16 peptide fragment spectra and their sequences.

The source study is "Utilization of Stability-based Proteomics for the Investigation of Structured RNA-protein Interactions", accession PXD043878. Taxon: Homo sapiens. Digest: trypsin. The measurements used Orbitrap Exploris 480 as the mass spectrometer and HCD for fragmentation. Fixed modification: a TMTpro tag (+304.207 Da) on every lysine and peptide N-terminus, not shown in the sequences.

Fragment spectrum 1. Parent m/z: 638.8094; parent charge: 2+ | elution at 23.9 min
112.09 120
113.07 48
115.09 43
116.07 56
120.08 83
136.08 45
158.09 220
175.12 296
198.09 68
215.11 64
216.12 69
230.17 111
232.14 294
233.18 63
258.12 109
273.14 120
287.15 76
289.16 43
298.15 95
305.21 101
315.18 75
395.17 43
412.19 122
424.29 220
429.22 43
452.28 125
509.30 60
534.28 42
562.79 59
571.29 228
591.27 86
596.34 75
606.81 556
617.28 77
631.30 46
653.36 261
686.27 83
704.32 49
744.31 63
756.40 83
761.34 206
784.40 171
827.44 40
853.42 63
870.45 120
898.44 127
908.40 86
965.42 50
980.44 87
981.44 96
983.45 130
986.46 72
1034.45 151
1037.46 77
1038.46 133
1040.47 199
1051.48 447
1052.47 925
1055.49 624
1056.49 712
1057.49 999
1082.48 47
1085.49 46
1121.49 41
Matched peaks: 112.09 (imm R-NH3), 120.08 (imm F), 158.09 (y1-NH3), 175.12 (y1), 215.11 (y2-NH3), 232.14 (y2), 305.21 (intact tag), 315.18 (y3-CH4SO), 424.29 (a1), 429.22 (y4-CH4SO), 452.28 (b1), 509.30 (b2), 596.34 (b3), 606.81 (precursor-CH4SO++), 617.28 (y6-CH4SO), 653.36 (b4), 704.32 (y7-CH4SO), 756.40 (a5), 761.34 (y8-CH4SO), 784.40 (b5), 870.45 (a6), 898.44 (b6)
Proposed sequence: FGSGMNM[+15.9949]GR
Match confidence: 98%

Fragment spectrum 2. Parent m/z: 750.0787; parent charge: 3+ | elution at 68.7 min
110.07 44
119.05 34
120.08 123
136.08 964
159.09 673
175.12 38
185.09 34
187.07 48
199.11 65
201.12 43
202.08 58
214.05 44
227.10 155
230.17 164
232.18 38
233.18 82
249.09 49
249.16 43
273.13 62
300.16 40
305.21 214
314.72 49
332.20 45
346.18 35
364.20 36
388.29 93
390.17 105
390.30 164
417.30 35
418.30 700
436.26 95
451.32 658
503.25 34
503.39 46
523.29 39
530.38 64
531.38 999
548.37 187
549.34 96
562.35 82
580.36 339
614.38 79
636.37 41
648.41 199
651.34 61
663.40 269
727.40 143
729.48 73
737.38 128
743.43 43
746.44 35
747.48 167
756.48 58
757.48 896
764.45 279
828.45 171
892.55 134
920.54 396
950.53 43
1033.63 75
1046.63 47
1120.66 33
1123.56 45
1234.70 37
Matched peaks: 136.08 (imm Y), 159.09 (imm W), 199.11 (int. PE-CO), 201.12 (int. LS), 202.08 (int. SN), 227.10 (int. PE), 249.09 (int. TM[+15.9949]), 305.21 (intact tag), 332.20 (y3-CH4SO++), 364.20 (y3++), 390.17 (int. PEY), 390.30 (a1), 418.30 (b1), 451.32 (y1), 503.25 (int. LPEY), 503.39 (a2), 531.38 (b2), 562.35 (y2-H2O), 580.36 (y2), 663.40 (y3-CH4SO), 727.40 (y3), 729.48 (a4), 757.48 (b4), 764.45 (y4-CH4SO), 828.45 (y4), 892.55 (a5), 920.54 (b5), 950.53 (y5-CH4SO), 1033.63 (b6), 1120.66 (b7), 1234.70 (b8)
Proposed sequence: ILPEYLSNWTM[+15.9949]EK
Match confidence: 99%

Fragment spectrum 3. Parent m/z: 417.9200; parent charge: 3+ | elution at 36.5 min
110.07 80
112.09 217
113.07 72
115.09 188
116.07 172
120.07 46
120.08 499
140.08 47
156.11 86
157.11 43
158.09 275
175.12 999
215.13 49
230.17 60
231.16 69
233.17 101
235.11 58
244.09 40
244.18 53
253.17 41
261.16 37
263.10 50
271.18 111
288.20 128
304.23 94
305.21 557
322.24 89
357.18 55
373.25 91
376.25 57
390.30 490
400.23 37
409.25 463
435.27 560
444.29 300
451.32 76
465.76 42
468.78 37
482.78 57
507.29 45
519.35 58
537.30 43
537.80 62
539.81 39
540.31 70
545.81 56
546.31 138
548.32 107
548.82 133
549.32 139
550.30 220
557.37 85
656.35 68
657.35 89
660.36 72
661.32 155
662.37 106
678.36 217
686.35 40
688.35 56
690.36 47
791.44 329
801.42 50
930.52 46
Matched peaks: 112.09 (imm R-NH3), 120.08 (imm F), 157.11 (y1-H2O), 158.09 (y1-NH3), 175.12 (y1), 231.16 (b1++), 233.17 (int. FL-CO), 235.11 (int. DF-CO), 244.09 (int. QD), 261.16 (int. FL), 263.10 (int. DF), 271.18 (y2-NH3), 288.20 (y2), 305.21 (intact tag), 357.18 (int. LQD), 409.25 (b4++), 435.27 (y3), 482.78 (b5++), 550.30 (y4), 557.37 (b2-NH3), 661.32 (y5-NH3), 678.36 (y5), 791.44 (y6)
Proposed sequence: RLQDFLR
Match confidence: 98%

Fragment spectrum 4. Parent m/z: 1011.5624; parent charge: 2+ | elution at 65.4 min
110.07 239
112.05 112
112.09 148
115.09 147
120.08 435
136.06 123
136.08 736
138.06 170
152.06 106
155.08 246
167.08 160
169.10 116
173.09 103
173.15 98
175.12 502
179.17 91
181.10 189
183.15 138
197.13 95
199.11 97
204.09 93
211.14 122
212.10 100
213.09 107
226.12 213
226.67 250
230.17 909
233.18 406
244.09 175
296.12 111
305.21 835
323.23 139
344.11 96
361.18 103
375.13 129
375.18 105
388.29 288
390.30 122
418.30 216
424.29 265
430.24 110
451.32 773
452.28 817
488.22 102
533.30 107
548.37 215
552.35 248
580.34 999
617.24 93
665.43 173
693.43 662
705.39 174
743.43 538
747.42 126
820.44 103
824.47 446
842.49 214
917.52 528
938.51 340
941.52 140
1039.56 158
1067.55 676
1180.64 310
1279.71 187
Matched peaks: 120.08 (imm F), 136.08 (imm Y), 244.09 (int. NE), 305.21 (intact tag), 375.13 (int. MNE), 424.29 (a1), 451.32 (y1), 452.28 (b1), 488.22 (int. IMNE), 552.35 (a2), 580.34 (b2), 665.43 (a3), 693.43 (b3), 743.43 (y3), 824.47 (b4), 842.49 (y4), 938.51 (b5), 1039.56 (a6), 1067.55 (b6), 1180.64 (b7), 1279.71 (b8)
Proposed sequence: FQIMNEIVYEK
Match confidence: 99%

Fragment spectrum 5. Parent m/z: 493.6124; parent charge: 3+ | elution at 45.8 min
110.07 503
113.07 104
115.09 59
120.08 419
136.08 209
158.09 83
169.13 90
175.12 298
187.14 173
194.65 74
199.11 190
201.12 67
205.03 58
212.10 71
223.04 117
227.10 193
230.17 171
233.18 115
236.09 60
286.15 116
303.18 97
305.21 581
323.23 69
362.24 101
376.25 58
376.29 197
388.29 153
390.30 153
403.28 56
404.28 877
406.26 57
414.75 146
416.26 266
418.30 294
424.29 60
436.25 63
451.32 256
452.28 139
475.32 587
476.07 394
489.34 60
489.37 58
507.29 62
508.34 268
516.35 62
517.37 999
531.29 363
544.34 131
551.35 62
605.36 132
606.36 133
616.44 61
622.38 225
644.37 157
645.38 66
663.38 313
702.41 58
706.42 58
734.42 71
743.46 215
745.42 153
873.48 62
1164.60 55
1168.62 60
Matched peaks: 158.09 (y1-NH3), 175.12 (y1), 286.15 (y2-NH3), 303.18 (y2), 305.21 (intact tag), 390.30 (a1), 416.26 (y3), 418.30 (b1), 475.32 (b2), 531.29 (y4), 606.36 (b3), 644.37 (y5), 663.38 (b4), 706.42 (a5), 734.42 (b5), 745.42 (y6), 873.48 (y8)
Proposed sequence: IGMGATLDIQR
Match confidence: 99%

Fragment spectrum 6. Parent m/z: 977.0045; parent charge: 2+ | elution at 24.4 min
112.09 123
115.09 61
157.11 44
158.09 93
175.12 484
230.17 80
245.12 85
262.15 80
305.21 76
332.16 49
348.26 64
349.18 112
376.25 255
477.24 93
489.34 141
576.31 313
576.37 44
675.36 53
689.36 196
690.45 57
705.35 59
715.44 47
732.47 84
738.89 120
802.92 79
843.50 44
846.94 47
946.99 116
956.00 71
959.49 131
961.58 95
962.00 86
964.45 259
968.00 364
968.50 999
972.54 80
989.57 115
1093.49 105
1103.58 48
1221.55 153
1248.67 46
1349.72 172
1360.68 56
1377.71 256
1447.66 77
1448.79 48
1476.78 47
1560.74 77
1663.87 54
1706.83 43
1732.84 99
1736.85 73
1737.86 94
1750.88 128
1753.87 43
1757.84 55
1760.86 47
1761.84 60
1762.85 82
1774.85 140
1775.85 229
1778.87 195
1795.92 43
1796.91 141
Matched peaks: 112.09 (imm R-NH3), 157.11 (y1-H2O), 158.09 (y1-NH3), 175.12 (y1), 245.12 (y2-NH3), 262.15 (y2), 305.21 (intact tag), 332.16 (y3-NH3), 348.26 (a1), 349.18 (y3), 376.25 (b1), 477.24 (y4), 489.34 (b2), 576.31 (y5), 576.37 (b3), 689.36 (b9++), 705.35 (y6), 715.44 (b4-NH3), 732.47 (b4), 738.89 (b10++), 802.92 (b11++), 843.50 (b5-NH3), 961.58 (a6), 964.45 (y8), 968.00 (precursor-H2O++), 968.50 (precursor-NH3++), 972.54 (b6-NH3), 989.57 (b6), 1093.49 (y9), 1103.58 (b7-NH3), 1221.55 (y10), 1248.67 (b8), 1349.72 (a9), 1360.68 (b9-NH3), 1377.71 (b9), 1447.66 (y12-NH3), 1448.79 (a10), 1476.78 (b10), 1560.74 (y13-NH3)
Proposed sequence: ALSRQEMQEVQSSR
Match confidence: 99%

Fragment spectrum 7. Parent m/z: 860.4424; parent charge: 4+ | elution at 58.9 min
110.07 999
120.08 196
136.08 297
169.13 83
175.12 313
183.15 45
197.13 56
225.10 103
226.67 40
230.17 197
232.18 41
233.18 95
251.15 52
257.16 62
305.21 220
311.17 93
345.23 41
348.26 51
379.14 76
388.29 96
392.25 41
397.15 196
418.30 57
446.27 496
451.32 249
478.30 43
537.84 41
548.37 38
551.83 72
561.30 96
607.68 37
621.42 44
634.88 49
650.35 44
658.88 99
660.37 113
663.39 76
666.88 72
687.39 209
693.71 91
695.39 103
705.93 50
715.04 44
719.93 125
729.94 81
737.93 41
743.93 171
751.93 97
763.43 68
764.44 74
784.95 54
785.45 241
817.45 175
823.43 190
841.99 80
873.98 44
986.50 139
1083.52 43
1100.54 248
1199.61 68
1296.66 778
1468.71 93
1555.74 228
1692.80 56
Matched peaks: 110.07 (imm H), 120.08 (imm F), 136.08 (imm Y), 169.13 (int. PV-CO), 175.12 (y1), 197.13 (int. PV), 225.10 (int. HS), 251.15 (int. IH), 257.16 (y2-NH3), 305.21 (intact tag), 311.17 (int. PVN), 345.23 (y3), 392.25 (b1), 397.15 (int. HSGD), 446.27 (y4), 478.30 (b3++), 551.83 (b4++), 561.30 (y5), 658.88 (b6++), 660.37 (y6), 687.39 (b7++), 715.04 (b14+++), 743.93 (b8++), 817.45 (b9++), 823.43 (y7), 873.98 (b10++), 986.50 (y8), 1083.52 (y9-NH3), 1100.54 (y9), 1199.61 (y10), 1296.66 (y11), 1468.71 (y13), 1555.74 (y14), 1692.80 (y15)
Proposed sequence: SMKFVDGLM[+15.9949]IHSGDPVNYYVDTAVR
Match confidence: 99%

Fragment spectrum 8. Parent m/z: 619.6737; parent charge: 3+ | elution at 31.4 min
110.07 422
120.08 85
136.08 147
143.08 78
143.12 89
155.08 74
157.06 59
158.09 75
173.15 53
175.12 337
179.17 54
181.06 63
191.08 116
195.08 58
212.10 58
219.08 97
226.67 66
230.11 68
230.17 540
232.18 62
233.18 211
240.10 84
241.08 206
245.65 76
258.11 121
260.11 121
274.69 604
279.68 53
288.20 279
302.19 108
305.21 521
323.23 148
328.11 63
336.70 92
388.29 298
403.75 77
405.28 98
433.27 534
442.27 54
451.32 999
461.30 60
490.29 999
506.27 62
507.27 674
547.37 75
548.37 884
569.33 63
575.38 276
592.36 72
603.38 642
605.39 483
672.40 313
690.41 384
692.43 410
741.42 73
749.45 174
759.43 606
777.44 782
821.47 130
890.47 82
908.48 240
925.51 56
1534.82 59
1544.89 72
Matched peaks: 155.08 (int. GP), 191.08 (int. SM-CO), 219.08 (int. SM), 230.11 (int. QE-CO), 240.10 (int. QE-H2O), 258.11 (int. QE), 260.11 (int. MQ), 274.69 (y2++), 305.21 (intact tag), 405.28 (a1), 433.27 (b1), 451.32 (y1), 490.29 (b2), 548.37 (y2), 575.38 (a3), 603.38 (b3), 605.39 (y3), 672.40 (b4-H2O), 690.41 (b4), 692.43 (y4), 749.45 (a5), 759.43 (b5-H2O), 777.44 (b5), 821.47 (y5), 890.47 (b6-H2O), 908.48 (b6)
Proposed sequence: QGISSMQESGPK
Match confidence: 99%

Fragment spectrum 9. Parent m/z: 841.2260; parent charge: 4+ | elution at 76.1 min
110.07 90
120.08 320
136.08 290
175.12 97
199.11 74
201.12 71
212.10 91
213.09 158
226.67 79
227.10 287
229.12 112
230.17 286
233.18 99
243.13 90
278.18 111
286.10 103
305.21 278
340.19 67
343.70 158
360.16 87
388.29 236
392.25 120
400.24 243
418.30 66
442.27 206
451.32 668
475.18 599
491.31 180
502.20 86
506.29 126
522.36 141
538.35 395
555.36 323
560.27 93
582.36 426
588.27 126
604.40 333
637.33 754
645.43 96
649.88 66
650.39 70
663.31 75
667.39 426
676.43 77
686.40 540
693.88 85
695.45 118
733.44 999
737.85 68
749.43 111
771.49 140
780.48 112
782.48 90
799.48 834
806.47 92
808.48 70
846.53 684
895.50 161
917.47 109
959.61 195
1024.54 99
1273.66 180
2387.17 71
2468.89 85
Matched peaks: 136.08 (imm Y), 305.21 (intact tag), 340.19 (int. IPE), 392.25 (b1), 451.32 (y1), 491.31 (b2), 582.36 (y2), 604.40 (b3), 695.45 (y3), 733.44 (b4), 782.48 (y4), 846.53 (b5), 959.61 (b6)
Proposed sequence: SVLELIPELNEKEEAYNSLMK
Match confidence: 99%

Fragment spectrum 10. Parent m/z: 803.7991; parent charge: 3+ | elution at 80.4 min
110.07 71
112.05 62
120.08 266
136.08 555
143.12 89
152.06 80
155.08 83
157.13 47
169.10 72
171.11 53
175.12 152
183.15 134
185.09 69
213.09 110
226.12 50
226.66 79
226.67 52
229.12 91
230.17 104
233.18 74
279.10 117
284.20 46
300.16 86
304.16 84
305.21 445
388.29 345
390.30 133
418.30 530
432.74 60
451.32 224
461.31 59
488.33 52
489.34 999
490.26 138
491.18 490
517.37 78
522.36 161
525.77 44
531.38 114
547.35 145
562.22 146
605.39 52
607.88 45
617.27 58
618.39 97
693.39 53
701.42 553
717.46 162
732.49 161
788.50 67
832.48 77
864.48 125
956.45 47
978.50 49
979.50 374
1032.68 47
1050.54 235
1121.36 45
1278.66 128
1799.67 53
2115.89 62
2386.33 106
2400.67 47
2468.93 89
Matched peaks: 136.08 (imm Y), 284.20 (y3-H2O), 300.16 (int. DAL), 305.21 (intact tag), 390.30 (a1), 418.30 (b1), 489.34 (b2), 491.18 (int. PDYD), 562.22 (int. PDYDA), 618.39 (int. ANK), 701.42 (b4), 717.46 (int. VANK), 864.48 (b5), 979.50 (b6), 1032.68 (y7), 1050.54 (b7), 1278.66 (b9)
Proposed sequence: LAPDYDALDVANKIGII
Match confidence: 99%

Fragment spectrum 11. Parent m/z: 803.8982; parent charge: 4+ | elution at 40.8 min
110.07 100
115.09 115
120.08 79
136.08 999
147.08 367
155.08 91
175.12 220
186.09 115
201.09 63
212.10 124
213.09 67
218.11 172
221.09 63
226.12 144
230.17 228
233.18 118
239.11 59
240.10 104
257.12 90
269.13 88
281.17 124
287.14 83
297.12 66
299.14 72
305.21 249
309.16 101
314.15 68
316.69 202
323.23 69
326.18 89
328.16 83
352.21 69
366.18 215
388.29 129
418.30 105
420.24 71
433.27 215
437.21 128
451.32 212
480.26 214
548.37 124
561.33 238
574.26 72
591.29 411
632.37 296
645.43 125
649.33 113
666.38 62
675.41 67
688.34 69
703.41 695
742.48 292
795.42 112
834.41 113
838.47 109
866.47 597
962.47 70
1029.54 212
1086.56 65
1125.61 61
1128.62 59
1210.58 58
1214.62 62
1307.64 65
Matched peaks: 136.08 (imm Y), 147.08 (y1), 155.08 (int. PG), 186.09 (int. GQ), 201.09 (y2-NH3), 212.10 (int. GPG), 218.11 (y2), 221.09 (int. YG), 226.12 (int. PQ), 257.12 (int. QQ), 269.13 (int. GPGG), 287.14 (int. GQT), 305.21 (intact tag), 309.16 (int. PGPG), 314.15 (int. QQG), 328.16 (y3-H2O), 366.18 (int. PGPGG), 433.27 (b1), 437.21 (int. PGGPQ), 561.33 (b2), 632.37 (b3), 649.33 (int. PPPTQQ), 675.41 (a4), 703.41 (b4), 838.47 (a5), 866.47 (b5), 1029.54 (b6), 1086.56 (b7), 1210.58 (y11), 1214.62 (b8), 1307.64 (y12)
Proposed sequence: QQAAYYGQTPGPGGPQPPPTQQGQQQAQ
Match confidence: 90%

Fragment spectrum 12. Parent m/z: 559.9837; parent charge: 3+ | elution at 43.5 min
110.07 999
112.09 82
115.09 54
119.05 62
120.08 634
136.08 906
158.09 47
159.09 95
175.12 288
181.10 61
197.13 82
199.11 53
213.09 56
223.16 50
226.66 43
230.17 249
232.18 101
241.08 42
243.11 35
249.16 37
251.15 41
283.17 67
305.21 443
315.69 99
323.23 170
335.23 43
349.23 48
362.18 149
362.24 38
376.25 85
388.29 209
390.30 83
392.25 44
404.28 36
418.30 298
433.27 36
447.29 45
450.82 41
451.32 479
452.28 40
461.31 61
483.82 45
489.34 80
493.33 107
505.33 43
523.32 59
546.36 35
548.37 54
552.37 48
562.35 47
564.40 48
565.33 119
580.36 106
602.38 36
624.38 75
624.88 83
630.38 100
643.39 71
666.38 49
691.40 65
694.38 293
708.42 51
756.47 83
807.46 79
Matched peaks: 136.08 (imm Y), 305.21 (intact tag), 390.30 (a1), 418.30 (b1), 451.32 (y1), 562.35 (y2-H2O), 565.33 (b2), 580.36 (y2), 630.38 (b3-CH4SO), 666.38 (a3), 694.38 (b3), 708.42 (y3), 807.46 (b4)
Proposed sequence: LM[+15.9949]EIYQEK
Match confidence: 99%

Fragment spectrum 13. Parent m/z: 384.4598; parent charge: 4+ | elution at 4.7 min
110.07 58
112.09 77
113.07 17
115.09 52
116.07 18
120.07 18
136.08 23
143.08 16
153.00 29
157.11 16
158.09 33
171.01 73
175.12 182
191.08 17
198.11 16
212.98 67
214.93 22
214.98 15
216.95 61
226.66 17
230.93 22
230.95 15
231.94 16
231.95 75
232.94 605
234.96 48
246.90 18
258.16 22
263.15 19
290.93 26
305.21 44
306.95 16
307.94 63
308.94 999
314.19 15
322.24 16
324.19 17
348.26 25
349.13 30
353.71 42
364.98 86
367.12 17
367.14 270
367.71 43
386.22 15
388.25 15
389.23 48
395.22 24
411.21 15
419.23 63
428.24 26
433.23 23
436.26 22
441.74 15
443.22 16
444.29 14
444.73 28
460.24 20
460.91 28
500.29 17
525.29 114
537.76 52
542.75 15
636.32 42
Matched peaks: 112.09 (imm R-NH3), 157.11 (y1-H2O), 158.09 (y1-NH3), 175.12 (y1), 263.15 (y4-NH3++), 305.21 (intact tag), 314.19 (y2-NH3), 324.19 (b3++), 367.71 (b4++), 428.24 (y3-NH3), 433.23 (b5++), 444.73 (y7++), 525.29 (y4-NH3), 537.76 (y9++)
Proposed sequence: RGESMQPNRR
Match confidence: 90%

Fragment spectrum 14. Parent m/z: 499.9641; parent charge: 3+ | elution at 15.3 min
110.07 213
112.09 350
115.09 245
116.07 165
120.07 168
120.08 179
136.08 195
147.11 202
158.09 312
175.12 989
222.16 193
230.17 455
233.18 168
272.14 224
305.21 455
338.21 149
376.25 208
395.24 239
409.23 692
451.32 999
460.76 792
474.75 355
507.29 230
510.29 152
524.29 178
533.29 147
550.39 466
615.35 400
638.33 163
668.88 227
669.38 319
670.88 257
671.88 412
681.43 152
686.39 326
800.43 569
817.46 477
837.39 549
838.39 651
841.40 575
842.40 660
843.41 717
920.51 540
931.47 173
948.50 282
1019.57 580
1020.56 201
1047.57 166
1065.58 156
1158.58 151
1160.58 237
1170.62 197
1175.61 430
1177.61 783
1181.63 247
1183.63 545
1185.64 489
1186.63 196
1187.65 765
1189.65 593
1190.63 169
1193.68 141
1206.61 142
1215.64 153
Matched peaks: 112.09 (imm R-NH3), 305.21 (intact tag), 409.23 (b5++), 451.32 (y1), 474.75 (b6++), 524.29 (b7++), 550.39 (y2), 615.35 (b3-NH3), 681.43 (y3), 686.39 (b4-NH3), 800.43 (b5-NH3), 817.46 (b5), 920.51 (a6), 931.47 (b6-NH3), 948.50 (b6), 1019.57 (a7), 1047.57 (b7)
Proposed sequence: RGNANMVK
Match confidence: 90%

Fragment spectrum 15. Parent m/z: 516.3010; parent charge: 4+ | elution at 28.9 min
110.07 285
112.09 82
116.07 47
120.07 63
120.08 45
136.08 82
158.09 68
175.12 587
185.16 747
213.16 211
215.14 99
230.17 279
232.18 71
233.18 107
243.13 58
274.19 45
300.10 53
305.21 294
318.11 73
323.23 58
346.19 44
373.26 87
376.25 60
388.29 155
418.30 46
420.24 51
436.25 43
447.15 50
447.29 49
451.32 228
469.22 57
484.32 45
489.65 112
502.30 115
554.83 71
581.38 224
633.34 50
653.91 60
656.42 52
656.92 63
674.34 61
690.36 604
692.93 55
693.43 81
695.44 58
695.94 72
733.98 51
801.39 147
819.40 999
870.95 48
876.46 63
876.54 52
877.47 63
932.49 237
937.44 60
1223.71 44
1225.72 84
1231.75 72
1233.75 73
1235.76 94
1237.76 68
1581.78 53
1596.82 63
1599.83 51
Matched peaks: 112.09 (imm R-NH3), 305.21 (intact tag), 346.19 (b3++), 420.24 (b1), 451.32 (y1), 469.22 (b5++), 674.34 (b3-NH3), 937.44 (b5)
Proposed sequence: DRDMDELKK
Match confidence: 90%

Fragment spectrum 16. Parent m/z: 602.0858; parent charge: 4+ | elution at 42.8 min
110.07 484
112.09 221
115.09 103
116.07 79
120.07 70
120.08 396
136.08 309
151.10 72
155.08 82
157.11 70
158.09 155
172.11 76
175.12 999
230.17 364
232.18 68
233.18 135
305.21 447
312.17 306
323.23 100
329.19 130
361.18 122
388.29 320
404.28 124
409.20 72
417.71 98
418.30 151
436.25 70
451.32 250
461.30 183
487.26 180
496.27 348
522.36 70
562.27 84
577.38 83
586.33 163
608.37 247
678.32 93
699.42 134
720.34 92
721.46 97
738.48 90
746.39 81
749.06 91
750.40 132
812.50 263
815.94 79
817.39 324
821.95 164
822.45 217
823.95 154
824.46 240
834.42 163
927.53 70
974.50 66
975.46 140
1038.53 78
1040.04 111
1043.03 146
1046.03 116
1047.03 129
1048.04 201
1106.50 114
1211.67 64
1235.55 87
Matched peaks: 112.09 (imm R-NH3), 120.08 (imm F), 136.08 (imm Y), 157.11 (y1-H2O), 158.09 (y1-NH3), 175.12 (y1), 305.21 (intact tag), 361.18 (y3), 404.28 (b1), 409.20 (y7-NH3++), 417.71 (y7++), 461.30 (b2), 562.27 (y10++), 577.38 (b5++), 608.37 (b3), 720.34 (y6-NH3), 721.46 (b4), 817.39 (y7-NH3), 834.42 (y7), 1106.50 (y10-NH3), 1235.55 (y11-NH3)
Proposed sequence: VGFLKEMGTPGYRGER
Match confidence: 99%